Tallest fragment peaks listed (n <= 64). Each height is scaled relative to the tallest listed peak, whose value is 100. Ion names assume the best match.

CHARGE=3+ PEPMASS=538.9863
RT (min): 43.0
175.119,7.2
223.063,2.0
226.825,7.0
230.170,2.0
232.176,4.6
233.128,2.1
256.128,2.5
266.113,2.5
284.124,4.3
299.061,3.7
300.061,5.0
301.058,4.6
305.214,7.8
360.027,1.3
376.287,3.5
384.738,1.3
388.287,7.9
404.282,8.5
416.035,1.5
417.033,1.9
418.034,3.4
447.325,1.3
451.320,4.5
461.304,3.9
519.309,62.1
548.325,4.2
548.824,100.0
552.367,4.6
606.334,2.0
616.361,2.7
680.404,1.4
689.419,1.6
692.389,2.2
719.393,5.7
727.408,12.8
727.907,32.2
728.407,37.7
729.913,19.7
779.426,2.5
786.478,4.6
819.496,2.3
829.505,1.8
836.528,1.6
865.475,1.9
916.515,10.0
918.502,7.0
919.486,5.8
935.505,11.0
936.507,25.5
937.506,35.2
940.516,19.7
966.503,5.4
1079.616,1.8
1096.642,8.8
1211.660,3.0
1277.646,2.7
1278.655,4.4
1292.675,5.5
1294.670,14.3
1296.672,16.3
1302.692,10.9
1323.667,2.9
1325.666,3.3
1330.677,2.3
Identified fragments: 175.119 (y1); 305.214 (whole tag); 376.287 (a1); 404.282 (b1); 519.309 (b2); 548.824 (y6(2+)); 606.334 (y7(2+)); 616.361 (b3); 779.426 (b4); 819.496 (y4-17); 836.528 (y4); 1079.616 (y6-17); 1096.642 (y6); 1211.660 (y7)
Proposed peptides: {"[TMTpro]-VDPYTQK[TMTpro]R": "secure, 99%"}
Calculated mass: 1613.9386 Da
Bond coverage: 5 of 7
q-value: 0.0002
Measured neutral mass: 1613.937 Da
Order taken from the database: T5-K7

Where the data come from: Digest: trypsin. Instrument | Orbitrap Fusion Lumos.